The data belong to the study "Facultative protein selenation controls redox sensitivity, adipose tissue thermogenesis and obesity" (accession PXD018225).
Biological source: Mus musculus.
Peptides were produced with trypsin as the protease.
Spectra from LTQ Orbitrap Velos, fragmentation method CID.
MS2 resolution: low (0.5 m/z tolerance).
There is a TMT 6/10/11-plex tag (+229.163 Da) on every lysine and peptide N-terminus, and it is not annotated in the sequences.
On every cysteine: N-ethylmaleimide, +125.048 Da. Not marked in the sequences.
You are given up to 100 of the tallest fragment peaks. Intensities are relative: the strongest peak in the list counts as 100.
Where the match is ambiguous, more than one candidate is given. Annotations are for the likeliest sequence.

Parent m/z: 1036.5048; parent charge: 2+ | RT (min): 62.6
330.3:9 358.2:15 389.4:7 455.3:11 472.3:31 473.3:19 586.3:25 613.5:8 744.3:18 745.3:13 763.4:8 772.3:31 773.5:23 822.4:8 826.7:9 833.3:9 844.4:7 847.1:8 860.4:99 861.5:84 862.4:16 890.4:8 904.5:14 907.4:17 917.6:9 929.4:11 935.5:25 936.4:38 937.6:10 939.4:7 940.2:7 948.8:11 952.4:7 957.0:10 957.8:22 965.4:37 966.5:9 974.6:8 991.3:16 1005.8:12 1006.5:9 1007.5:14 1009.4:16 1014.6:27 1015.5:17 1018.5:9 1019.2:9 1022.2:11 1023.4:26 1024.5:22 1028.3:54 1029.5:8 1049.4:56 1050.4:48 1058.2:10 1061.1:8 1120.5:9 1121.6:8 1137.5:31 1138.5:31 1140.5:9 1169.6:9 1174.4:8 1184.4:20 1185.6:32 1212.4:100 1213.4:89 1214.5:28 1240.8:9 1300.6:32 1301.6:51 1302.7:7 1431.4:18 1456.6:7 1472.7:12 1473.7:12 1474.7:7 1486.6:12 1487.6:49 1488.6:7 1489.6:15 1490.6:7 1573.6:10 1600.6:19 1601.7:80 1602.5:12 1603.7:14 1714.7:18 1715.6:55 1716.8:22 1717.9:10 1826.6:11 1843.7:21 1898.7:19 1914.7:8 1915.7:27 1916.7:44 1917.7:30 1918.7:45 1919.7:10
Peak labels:
mz,ion
472.3,y4
763.4,y6
860.4,y7
1023.4,y8
1137.5,y9
1300.6,y10
1486.6,y11
1714.7,y12
358.2,b1
586.3,b2
772.3,b3
935.5,b4
1049.4,b5
1212.4,b6
1600.6,b9
330.3,a1
744.3,a3
907.4,a4
1184.4,a6
1028.3,p-NH3(2+)
1050.4,b5 M+1
1213.4,b6 M+1
Call: QCWYNYPYQPLSR
Chance of being right: 0.99
Lower-ranked matches: -
Calculated monoisotopic mass: 2070.9825 Da | Mass error: +6.1 ppm | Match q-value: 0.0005 | Protein match: Ceramide synthase 5 (Cers5, Q9D6K9) | Location: 173-185 | Precursor neutral mass: 2070.995 Da | Order not shown by the fragments: Y8-Q9, P10-R13